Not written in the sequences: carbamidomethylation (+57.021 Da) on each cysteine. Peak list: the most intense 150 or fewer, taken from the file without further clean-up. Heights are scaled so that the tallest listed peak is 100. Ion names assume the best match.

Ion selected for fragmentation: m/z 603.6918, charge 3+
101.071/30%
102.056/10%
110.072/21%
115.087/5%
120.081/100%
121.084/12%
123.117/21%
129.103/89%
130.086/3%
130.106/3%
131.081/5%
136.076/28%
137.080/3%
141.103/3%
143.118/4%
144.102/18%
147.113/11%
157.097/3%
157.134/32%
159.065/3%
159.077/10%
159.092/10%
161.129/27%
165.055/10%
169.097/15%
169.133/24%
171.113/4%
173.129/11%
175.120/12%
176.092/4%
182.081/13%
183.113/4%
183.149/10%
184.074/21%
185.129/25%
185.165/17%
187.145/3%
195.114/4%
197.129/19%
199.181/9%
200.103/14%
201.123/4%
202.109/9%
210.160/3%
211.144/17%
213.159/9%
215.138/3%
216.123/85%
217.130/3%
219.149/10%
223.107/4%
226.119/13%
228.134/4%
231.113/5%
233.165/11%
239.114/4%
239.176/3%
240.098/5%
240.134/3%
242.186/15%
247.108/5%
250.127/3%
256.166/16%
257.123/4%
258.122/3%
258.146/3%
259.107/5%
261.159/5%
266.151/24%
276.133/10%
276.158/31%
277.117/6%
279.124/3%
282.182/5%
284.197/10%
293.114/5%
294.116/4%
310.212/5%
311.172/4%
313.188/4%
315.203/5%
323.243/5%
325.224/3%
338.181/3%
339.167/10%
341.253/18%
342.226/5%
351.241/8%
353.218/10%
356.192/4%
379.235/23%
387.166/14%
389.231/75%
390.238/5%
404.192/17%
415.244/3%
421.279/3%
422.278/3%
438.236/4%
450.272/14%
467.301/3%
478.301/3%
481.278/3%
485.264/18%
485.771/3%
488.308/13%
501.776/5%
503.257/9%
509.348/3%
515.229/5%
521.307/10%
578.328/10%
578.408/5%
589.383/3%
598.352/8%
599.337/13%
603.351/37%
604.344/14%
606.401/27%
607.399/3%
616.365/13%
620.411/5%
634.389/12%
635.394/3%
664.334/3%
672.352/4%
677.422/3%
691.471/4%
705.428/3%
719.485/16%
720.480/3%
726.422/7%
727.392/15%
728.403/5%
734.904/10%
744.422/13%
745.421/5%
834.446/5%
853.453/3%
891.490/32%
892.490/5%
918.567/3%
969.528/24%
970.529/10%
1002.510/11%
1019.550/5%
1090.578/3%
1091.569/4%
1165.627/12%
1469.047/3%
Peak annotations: nothing assigned
ID: unidentified

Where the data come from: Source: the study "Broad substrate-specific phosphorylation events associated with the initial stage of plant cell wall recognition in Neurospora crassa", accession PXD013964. The sample material stems from Neurospora crassa. Sample details: strain: FGSC 2489; genotype: wild type; medium: Vogel's salts, pre-grown on 2% sucrose; treatment: D-galacturonic acid + L-rhamnose; dose: 1 mM each; time: 2 minute. Protein cleavage by trypsin. Recorded on Q Exactive.